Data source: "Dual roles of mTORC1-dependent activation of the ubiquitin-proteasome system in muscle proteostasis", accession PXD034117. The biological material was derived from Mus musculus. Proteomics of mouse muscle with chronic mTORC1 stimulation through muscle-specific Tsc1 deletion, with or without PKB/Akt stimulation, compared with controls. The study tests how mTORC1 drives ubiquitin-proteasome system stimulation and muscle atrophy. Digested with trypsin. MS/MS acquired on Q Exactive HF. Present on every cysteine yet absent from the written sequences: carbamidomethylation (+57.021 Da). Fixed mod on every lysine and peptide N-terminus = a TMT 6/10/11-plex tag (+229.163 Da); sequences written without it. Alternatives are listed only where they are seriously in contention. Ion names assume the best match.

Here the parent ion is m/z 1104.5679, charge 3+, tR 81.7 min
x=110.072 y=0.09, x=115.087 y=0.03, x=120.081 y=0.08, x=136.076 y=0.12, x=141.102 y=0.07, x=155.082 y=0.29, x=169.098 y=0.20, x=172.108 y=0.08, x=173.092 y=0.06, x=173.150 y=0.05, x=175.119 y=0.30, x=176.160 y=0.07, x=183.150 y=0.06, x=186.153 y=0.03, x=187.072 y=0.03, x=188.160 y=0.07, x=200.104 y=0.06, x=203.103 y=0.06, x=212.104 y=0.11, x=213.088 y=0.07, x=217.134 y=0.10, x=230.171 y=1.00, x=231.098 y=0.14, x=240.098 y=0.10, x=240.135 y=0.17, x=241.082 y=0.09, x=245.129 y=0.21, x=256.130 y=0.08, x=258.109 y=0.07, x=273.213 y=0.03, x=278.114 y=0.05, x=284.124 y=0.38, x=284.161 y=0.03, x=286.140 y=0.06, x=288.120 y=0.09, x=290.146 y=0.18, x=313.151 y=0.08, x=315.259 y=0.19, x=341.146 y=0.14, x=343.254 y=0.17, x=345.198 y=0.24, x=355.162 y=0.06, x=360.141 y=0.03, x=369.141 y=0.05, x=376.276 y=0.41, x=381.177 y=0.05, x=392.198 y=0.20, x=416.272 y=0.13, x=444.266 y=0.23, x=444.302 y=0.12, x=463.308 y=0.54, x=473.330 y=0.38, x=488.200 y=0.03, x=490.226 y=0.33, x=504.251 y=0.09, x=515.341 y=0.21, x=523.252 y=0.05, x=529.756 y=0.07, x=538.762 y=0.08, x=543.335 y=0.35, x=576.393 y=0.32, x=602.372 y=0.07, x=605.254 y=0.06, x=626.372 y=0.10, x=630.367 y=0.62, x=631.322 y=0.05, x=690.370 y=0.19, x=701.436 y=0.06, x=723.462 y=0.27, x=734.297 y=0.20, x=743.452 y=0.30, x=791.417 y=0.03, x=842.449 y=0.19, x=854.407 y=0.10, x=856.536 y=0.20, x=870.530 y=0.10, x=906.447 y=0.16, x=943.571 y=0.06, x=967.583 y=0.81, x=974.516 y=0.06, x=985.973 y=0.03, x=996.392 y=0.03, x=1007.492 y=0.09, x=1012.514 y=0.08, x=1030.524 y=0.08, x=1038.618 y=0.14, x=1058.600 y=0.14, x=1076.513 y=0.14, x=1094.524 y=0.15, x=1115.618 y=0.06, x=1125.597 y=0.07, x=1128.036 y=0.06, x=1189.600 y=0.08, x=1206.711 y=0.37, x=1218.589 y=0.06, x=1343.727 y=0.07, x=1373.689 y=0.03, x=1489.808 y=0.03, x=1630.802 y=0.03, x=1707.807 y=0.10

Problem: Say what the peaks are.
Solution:
120.08  imm. F
136.08  imm. Y
175.12  y1
230.17  tag ion
286.14  GID internal
288.12  TAD internal
290.15  y2
315.26  a1
343.25  b1
444.30  b2
490.23  y4
515.34  b3
602.37  a4
605.25  y5
630.37  b4
734.30  y6
743.45  b5
854.41  y12++
856.54  b6
943.57  b7
974.52  PQKEFD internal
996.39  y8
1128.04  y17++
1707.81  y12

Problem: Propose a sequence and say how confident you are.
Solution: ITADLLSNGIDVYPQKEFDEDAEDR
P(correct): 99%
Likely interfering peptide: DVVM[Oxidation]TDTSITEEQAGPGEPAAPFFISK, 3+, precursor 1104.56. Ions: y1 376.28, b2 444.27, y2 463.31, b3 543.34, y3 576.39, b4 690.37, y4 723.46, b5 791.42, y5 870.53, b6 906.45, y6 967.58, b7 1007.49, y7 1038.62, b8 1094.52, y9 1206.71